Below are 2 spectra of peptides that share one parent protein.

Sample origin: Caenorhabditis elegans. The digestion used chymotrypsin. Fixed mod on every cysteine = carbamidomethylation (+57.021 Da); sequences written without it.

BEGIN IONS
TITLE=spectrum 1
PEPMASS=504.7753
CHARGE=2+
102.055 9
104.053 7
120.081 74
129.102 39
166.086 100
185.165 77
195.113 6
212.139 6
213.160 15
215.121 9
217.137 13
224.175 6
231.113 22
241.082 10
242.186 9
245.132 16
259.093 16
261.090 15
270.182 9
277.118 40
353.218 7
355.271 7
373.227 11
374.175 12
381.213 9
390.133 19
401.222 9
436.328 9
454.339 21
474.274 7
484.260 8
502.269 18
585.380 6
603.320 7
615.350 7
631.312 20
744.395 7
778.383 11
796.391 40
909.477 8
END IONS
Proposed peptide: VIKLMEEF (prob. 0.99)
Matched peaks: y(1) = 166.086, a(2) = 185.165, immonium F = 120.081, y(6) = 796.391, y(2)-H2O = 277.118, b(4) = 454.339, int. MEE = 390.133, int. KLME = 502.269, int. LM = 245.132, int. EE = 259.093, int. ME = 261.090, b(2) = 213.160, int. LM-CO = 217.137, int. LME = 374.175, int. KLM = 373.227, y(6)-H2O = 778.383, int. EE-H2O = 241.082, b(4)-H2O = 436.328, immonium E = 102.055, int. IK = 242.186, y(7) = 909.477, immonium M = 104.053, int. IKL = 355.271, b(5) = 585.380

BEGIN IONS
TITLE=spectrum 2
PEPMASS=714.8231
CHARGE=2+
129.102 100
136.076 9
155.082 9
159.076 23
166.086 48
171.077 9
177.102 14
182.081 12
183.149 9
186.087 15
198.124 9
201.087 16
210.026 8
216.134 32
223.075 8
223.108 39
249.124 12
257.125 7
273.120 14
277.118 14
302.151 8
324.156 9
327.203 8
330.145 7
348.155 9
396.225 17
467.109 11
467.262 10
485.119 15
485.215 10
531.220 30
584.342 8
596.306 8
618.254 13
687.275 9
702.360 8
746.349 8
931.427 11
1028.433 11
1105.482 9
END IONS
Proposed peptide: GGASKPGFGGDSSTGF (prob. 0.99)
Matched peaks: y(1) = 166.086, y(2) = 223.108, int. PGFGGD = 531.220, b(3) = 186.087, b(4) = 273.120, y(11) = 1028.433, b(11) = 931.427, y(3) = 324.156, b(13) = 1105.482, int. PGF = 302.151, b(8) = 702.360

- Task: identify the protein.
  ATP-dependent RNA helicase glh-4 (glh-4, O76743).

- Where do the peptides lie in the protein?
  GGASKPGFGGDSSTGF (410-425), VIKLMEEF (795-802).

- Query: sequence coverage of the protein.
  Together they cover 24 out of 1156 residues (2%).